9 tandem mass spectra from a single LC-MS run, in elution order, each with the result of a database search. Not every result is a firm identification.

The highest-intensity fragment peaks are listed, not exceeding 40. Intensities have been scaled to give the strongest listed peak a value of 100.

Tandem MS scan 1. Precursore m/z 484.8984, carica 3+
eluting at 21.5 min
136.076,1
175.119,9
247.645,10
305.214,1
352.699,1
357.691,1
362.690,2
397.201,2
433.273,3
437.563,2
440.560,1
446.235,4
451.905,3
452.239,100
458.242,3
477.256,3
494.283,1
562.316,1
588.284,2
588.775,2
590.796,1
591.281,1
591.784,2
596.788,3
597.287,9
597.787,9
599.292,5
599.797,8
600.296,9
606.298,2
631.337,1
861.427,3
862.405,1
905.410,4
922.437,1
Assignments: 136.076 [Y immonium] | 175.119 [y1] | 247.645 [y3²⁺] | 305.214 [tag ion] | 362.690 [y5²⁺] | 397.201 [y6-H3PO4²⁺] | 433.273 [b1] | 452.239 [prec-H3PO4³⁺] | 477.256 [y3-NH3] | 494.283 [y3] | 562.316 [b2] | 590.796 [b7-H3PO4²⁺] | 606.298 [y4-NH3] | 631.337 [b3-H3PO4] | 861.427 [b5-H3PO4] | 922.437 [y7-H3PO4]
ID: [TMTpro]-QES[Phospho]TEYRR (98%)
Modified residues: a TMTpro tag on the N-terminus and phosphorylation on S3 | Monoisotopic mass: 1451.6731 Da | Explained intensity: 67%

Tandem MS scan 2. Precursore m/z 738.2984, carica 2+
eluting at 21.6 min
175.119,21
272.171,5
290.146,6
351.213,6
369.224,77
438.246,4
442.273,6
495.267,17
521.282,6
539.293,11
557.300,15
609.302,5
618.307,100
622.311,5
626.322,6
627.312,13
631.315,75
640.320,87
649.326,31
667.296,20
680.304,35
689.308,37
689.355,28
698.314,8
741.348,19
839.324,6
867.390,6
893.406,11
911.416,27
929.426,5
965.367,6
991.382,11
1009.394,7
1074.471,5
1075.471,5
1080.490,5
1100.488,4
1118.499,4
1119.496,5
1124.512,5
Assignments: 175.119 [y1] | 272.171 [y2] | 351.213 [y3-H2O] | 369.224 [y3] | 438.246 [y4-H3PO4] | 442.273 [b1] | 539.293 [b2-H2O] | 557.300 [b2] | 626.322 [b3-H3PO4] | 689.308 [prec-H3PO4²⁺] | 741.348 [b4-H3PO4] | 839.324 [b4] | 1009.394 [b6-H3PO4]
ID: [TMTpro]-HDS[Phospho]DTS[Phospho]PPR (99%)
Modified residues: a TMTpro tag on the N-terminus, phosphorylation on S3 and phosphorylation on S6 | Monoisotopic mass: 1474.5815 Da | Explained intensity: 29%

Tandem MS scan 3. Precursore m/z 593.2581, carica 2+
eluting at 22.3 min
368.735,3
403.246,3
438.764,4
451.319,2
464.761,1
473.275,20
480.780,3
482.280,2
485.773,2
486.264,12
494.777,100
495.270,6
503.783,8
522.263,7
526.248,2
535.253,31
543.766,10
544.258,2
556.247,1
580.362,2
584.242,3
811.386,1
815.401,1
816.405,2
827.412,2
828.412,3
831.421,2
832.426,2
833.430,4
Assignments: no assignments
ID: unidentified

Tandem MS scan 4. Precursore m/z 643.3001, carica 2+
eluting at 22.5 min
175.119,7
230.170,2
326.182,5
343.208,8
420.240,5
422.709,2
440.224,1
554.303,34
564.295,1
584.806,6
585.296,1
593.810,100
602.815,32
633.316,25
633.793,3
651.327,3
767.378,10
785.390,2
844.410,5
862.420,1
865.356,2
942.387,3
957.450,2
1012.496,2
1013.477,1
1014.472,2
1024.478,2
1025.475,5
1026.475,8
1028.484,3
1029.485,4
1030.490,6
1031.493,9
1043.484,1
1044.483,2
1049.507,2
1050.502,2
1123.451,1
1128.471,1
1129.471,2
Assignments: no assignments
ID: unassigned

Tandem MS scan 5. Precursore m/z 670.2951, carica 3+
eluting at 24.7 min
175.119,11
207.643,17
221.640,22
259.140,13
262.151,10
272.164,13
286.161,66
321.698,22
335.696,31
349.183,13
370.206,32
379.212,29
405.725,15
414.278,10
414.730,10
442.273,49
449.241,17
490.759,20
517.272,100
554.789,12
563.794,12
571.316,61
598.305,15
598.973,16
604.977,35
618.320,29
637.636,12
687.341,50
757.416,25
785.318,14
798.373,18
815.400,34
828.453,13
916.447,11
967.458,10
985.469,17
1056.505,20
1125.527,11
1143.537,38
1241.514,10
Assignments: 175.119 [y1] | 221.640 [b1²⁺] | 259.140 [y5²⁺] | 262.151 [y2] | 286.161 [b2²⁺] | 335.696 [b3²⁺] | 349.183 [y3] | 370.206 [b4-H2O²⁺] | 379.212 [b4²⁺] | 405.725 [b5-H2O²⁺] | 414.278 [a1] | 414.730 [b5²⁺] | 442.273 [b1] | 449.241 [b6-H3PO4²⁺] | 517.272 [y5] | 563.794 [b8-H3PO4²⁺] | 571.316 [b2] | 618.320 [y6] | 637.636 [prec-H3PO4³⁺] | 687.341 [y7-H3PO4] | 757.416 [b4] | 785.318 [y7] | 815.400 [y8-H3PO4] | 828.453 [b5] | 916.447 [y9-H3PO4] | 1241.514 [y12-H3PO4]
ID: [TMTpro]-HEVSAS[Phospho]TQS[Phospho]TPASSR (85%); else [TMTpro]-HEVSAS[Phospho]TQST[Phospho]PASSR (15%)
Modified residues: a TMTpro tag on the N-terminus, phosphorylation on S6 and phosphorylation on S9 | Monoisotopic mass: 2007.8625 Da | Explained intensity: 72%

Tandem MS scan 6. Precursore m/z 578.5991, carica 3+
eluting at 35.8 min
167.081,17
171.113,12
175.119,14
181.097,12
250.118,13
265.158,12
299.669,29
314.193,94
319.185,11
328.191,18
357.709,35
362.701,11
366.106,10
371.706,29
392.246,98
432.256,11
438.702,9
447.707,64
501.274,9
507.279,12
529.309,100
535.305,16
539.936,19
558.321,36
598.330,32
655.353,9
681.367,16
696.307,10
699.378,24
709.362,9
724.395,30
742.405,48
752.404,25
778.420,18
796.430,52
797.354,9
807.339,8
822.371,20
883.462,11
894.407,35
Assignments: 175.119 [y1] | 265.158 [y5²⁺] | 299.669 [y6-H3PO4²⁺] | 366.106 [int(PTS[Phospho])] | 392.246 [b1] | 432.256 [y4] | 438.702 [y8-H2O²⁺] | 447.707 [y8²⁺] | 529.309 [y5] | 558.321 [b3-H3PO4] | 598.330 [y6-H3PO4] | 696.307 [y6] | 699.378 [y7-H3PO4] | 742.405 [b5-H3PO4] | 796.430 [y8-H3PO4] | 797.354 [y7] | 822.371 [b5-H2O] | 883.462 [y9-H3PO4] | 894.407 [y8]
ID: [TMTpro]-SPS[Phospho]PSPTS[Phospho]PGSLR (98%)
Modified residues: a TMTpro tag on the N-terminus, phosphorylation on S3 and phosphorylation on S8 | Monoisotopic mass: 1732.7759 Da | Explained intensity: 60%

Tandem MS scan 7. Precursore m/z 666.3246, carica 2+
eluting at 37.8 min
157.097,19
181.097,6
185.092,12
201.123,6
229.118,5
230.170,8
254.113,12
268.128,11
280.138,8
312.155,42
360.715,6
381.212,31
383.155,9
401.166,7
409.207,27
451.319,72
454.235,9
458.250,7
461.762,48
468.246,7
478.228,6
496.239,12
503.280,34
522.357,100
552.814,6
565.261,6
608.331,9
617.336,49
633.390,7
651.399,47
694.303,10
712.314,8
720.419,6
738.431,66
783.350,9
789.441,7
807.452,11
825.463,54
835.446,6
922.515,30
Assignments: no assignments
ID: unidentified

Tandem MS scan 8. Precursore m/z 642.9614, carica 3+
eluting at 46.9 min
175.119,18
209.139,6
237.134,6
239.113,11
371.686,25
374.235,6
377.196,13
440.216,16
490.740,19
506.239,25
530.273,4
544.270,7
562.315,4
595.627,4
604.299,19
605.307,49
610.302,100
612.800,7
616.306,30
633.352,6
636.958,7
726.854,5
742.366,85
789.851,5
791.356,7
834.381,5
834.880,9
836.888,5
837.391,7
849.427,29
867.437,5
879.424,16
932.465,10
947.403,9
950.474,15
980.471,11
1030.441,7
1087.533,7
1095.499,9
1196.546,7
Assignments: 175.119 [y1] | 209.139 [int(HV-CO)] | 237.134 [int(HV)] | 239.113 [int(TH)] | 371.686 [y6²⁺] | 377.196 [y3] | 440.216 [y7²⁺] | 490.740 [y8²⁺] | 506.239 [y4] | 544.270 [b8-H3PO4²⁺] | 562.315 [b3-H3PO4] | 605.307 [y5] | 610.302 [prec-H3PO4³⁺] | 612.800 [b9-H3PO4²⁺] | 633.352 [b4-H3PO4] | 636.958 [prec-H2O³⁺] | 726.854 [b11-H3PO4²⁺] | 742.366 [y6] | 849.427 [b6-H3PO4] | 879.424 [y7] | 947.403 [b6] | 950.474 [b7-H3PO4] | 980.471 [y8] | 1030.441 [b7-H2O] | 1087.533 [b8-H3PO4] | 1095.499 [y9] | 1196.546 [y10]
ID: [TMTpro]-S[Phospho]TSATDTHHVEMAR (85%); else [TMTpro]-STS[Phospho]ATDTHHVEMAR (10%)
Modified residues: a TMTpro tag on the N-terminus and phosphorylation on S1 | Monoisotopic mass: 1925.8627 Da | Explained intensity: 81%

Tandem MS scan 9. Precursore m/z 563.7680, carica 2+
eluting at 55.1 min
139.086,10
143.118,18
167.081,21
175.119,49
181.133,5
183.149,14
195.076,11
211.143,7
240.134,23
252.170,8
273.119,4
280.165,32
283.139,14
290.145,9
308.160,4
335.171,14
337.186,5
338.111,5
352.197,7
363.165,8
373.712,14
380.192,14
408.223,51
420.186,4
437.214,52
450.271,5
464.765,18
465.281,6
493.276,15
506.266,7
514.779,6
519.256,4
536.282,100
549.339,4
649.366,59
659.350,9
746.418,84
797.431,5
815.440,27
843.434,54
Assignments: no assignments
ID: no reliable match

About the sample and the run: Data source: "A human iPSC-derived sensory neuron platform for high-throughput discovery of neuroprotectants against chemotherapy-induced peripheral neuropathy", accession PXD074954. Sampled organism(s): Homo sapiens. The study builds a human iPSC-derived sensory neuron model of paclitaxel-induced axon degeneration and screens kinase inhibitors for neuroprotection, identifying STE20 kinases (MAP4K4, MINK1, TNIK) as targets. This dataset holds the 24 high-pH reversed-phase fractions of one TMTpro 18plex phosphoproteome multiplex, in which the compared conditions are mixed within each run. The sample: run type: fraction series; extract: Fe-NTA phosphopeptide enrichment; fraction: 17. Digestion of the proteins employed trypsin. Run on Orbitrap Ascend, fragmented with HCD.